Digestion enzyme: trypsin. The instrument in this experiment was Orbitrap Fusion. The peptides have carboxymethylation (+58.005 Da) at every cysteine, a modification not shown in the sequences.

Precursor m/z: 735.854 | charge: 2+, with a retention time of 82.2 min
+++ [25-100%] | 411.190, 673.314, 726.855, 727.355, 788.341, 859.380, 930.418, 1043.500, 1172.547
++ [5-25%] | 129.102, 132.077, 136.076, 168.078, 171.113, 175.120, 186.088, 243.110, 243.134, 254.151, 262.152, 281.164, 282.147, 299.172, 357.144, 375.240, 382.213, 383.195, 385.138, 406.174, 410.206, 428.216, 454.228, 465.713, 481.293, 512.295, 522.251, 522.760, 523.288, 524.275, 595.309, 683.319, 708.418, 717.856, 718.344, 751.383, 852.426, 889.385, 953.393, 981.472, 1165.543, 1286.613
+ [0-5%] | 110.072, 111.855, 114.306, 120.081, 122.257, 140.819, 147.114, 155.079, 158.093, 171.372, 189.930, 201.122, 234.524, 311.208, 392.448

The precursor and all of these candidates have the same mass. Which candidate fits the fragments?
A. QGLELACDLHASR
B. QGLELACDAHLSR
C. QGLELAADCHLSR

Choice C, QGLELAADCHLSR.

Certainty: very high, 99%
Ions assigned:
110.07: immonium H
158.09: a2
168.08: b2-H2O
171.11: internal-GL
175.12: y1
186.09: b2
201.12: internal-LS
243.13: internal-LE
262.15: y2
281.16: b3-H2O
282.15: b3-NH3
299.17: b3
375.24: y3
410.21: b4-H2O
411.19: b4-NH3
428.22: b4
465.71: y8^2
512.30: y4
522.25: y9^2
523.29: b5-H2O
524.28: b5-NH3
595.31: b6-NH3
673.31: y5
726.86: precursor-H2O^2
727.36: precursor-NH3^2
788.34: y6
859.38: y7
930.42: y8
1043.50: y9
1172.55: y10